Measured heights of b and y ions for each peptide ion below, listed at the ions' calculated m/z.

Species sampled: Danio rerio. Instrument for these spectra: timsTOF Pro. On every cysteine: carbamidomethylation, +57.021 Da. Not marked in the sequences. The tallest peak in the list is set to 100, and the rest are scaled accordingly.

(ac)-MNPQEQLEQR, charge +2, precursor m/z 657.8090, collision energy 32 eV
673.363  100 [y5]
303.178  80 [y2]
288.101  78 [b2]
385.154  77 [b3]
545.304  75 [y4]
513.213  74 [b4]
930.464  68 [y7]
1027.517  66 [y8]
802.405  38 [y6]
432.220  37 [y3]
642.255  35 [b5]
1141.560  32 [y9]
770.314  31 [b6]
883.398  31 [b7]

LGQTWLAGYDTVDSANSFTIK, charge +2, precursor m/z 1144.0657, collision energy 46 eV
699.382  100 [b6]
780.425  93 [y7]
1105.531  42 [b10]
1182.600  42 [y11]
1460.690  39 [y13]
990.504  38 [b9]
982.484  34 [y9]
827.441  32 [b8]
400.219  29 [b4]
1081.552  22 [y10]
770.420  21 [b7]
867.457  18 [y8]
595.345  13 [y5]
299.171  11 [b3]
1517.712  10 [y14]
508.313  9 [y4]
1206.579  9 [b11]
1297.627  9 [y12]
1588.749  9 [y15]
709.388  8 [y6]

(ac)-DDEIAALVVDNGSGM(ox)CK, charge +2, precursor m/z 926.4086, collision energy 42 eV
770.357  100 [b7]
1082.460  79 [y10]
307.143  58 [y2]
1337.619  47 [y13]
598.232  45 [y5]
454.179  44 [y3]
657.273  43 [b6]
655.254  40 [y6]
511.200  39 [y4]
869.425  37 [b8]
769.297  32 [y7]
515.198  30 [b4]
983.392  30 [y9]
402.114  28 [b3]
586.235  18 [b5]
968.494  17 [b9]
1266.582  17 [y12]
273.072  16 [b2]
1197.563  15 [b11]
1195.545  10 [y11]
884.324  7 [y8]
1083.521  7 [b10]

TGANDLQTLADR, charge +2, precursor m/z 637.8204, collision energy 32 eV
361.183  100 [y3]
931.484  79 [y8]
344.156  45 [b4]
572.267  36 [b6]
575.315  34 [y5]
230.114  34 [b3]
459.183  23 [b5]
474.267  21 [y4]
290.146  17 [y2]
700.326  17 [b7]
801.374  16 [b8]
816.457  13 [y7]
985.495  12 [b10]
1045.527  12 [y9]
703.373  8 [y6]
914.458  6 [b9]
1116.564  6 [y10]

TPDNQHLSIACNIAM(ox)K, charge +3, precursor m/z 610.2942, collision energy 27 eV
693.295  100 [b6]
376.675  88 [y6^2]
568.794  79 [y10^2]
556.236  77 [b5]
752.343  68 [y6]
365.185  62 [y3]
503.751  53 [b9^2]
294.148  48 [y2]
347.151  48 [b6^2]
864.414  48 [y15^2]
512.252  47 [y9^2]
468.736  45 [y8^2]
447.209  44 [b8^2]
893.411  40 [b8]
815.887  38 [y14^2]
478.269  37 [y4]
592.312  30 [y5]
732.849  30 [b13^2]
823.380  29 [y7]
314.135  27 [b3]
403.693  27 [b7^2]
1023.496  22 [y9]
539.270  12 [b10^2]
936.464  10 [y8]

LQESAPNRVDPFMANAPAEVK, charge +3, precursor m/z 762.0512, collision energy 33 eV
587.800  100 [y11^2]
1022.002  88 [y19^2]
913.965  81 [y17^2]
677.841  76 [b12^2]
458.225  72 [b4]
799.431  65 [y8]
835.901  60 [b15^2]
878.446  49 [y16^2]
957.481  48 [y18^2]
529.262  45 [b5]
555.781  36 [b10^2]
498.267  35 [b9^2]
371.193  31 [b3]
728.394  31 [y7]
740.357  27 [b7]
614.351  25 [y6]
1174.593  24 [y11]
930.471  17 [y9]
995.527  15 [b9]
539.273  12 [y10^2]
543.314  12 [y5]

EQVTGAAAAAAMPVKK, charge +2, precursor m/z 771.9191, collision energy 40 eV
258.108  100 [b2]
744.444  77 [y7]
602.369  67 [y5]
1085.614  66 [y12]
471.329  56 [y4]
458.225  51 [b4]
357.177  48 [b3]
815.481  38 [y8]
657.320  36 [b7]
1028.592  35 [y11]
673.407  32 [y6]
957.555  29 [y10]
515.246  28 [b5]
870.432  25 [b10]
275.208  23 [y2]
886.518  23 [y9]
728.357  22 [b8]
799.394  19 [b9]
1285.730  11 [y14]
374.276  9 [y3]
586.283  9 [b6]
1186.661  9 [y13]

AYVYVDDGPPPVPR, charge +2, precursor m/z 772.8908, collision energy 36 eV
596.308  100 [b5]
1174.542  78 [b11]
334.176  68 [b3]
565.346  68 [y5]
235.108  65 [b2]
662.398  65 [y6]
949.474  65 [y9]
834.447  63 [y8]
1211.605  58 [y11]
371.240  57 [y3]
711.335  51 [b6]
1048.542  51 [y10]
468.293  48 [y4]
883.383  43 [b8]
719.420  39 [y7]
497.239  33 [b4]
272.172  30 [y2]
826.362  30 [b7]
1273.610  30 [b12]
1310.674  30 [y12]
980.436  13 [b9]

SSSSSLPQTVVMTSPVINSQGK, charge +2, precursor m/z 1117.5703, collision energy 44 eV
842.473  100 [y8]
436.167  81 [b5]
1305.635  68 [b13]
533.268  67 [y5]
332.193  65 [y3]
349.135  62 [b4]
1359.730  62 [y13]
419.225  56 [y4]
646.352  56 [y6]
549.251  54 [b6]
1030.553  54 [y10]
204.134  50 [y2]
1073.547  42 [b11]
1260.662  42 [y12]
262.103  40 [b3]
1161.593  36 [y11]
974.479  31 [b10]
1685.889  28 [y16]
875.411  26 [b9]
1204.588  25 [b12]
774.363  17 [b8]
646.304  15 [b7]
929.505  15 [y9]

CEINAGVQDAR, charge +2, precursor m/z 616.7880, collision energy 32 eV
943.496  100 [y9]
645.331  95 [y6]
830.411  85 [y8]
403.165  80 [b3]
716.369  73 [y7]
588.310  69 [y5]
489.242  49 [y4]
588.245  49 [b5]
246.156  45 [y2]
290.081  16 [b2]